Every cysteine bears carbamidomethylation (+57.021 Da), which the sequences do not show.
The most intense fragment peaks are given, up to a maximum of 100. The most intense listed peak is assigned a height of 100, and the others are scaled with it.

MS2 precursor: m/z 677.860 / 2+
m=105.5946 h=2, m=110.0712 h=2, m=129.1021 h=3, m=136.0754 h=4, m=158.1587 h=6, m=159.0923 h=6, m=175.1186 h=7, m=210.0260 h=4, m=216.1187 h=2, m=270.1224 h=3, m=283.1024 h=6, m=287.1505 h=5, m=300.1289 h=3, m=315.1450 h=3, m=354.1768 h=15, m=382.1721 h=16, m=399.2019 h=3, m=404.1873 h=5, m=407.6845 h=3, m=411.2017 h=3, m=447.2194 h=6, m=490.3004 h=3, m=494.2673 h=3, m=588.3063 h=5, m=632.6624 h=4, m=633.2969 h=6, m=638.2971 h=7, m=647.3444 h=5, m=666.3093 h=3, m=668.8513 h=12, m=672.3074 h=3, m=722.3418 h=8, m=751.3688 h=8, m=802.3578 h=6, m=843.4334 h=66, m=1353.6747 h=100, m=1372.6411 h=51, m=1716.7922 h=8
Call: QGNVLPLWGNEK (0.90)
Modifications: none; Molecular formula: C61H95N17O18; Theoretical neutral mass: 1353.7041 Da; Cleavages seen: 5 of 11; Organism: Homo sapiens
Annotated peaks:
m/z 447.22: y4
m/z 633.30: y5
m/z 843.43: y7
m/z 300.13: b3
m/z 399.20: b4
m/z 129.10: y1-H2O
m/z 283.10: b3-NH3
m/z 382.17: b4-NH3
m/z 494.27: b5-H2O
m/z 668.85: prec-H2O++
m/z 159.09: imm. W

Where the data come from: In terms of species, the sample is from Homo sapiens. The sample: strain: HEK293; material: nuclear extract; extract: biotinylated RNA oligonucleotide pull-down. The proteins were cleaved with trypsin. The peptides were measured on Q Exactive. Fragment m/z values are singly charged equivalents where a charge could be assigned, and as recorded otherwise.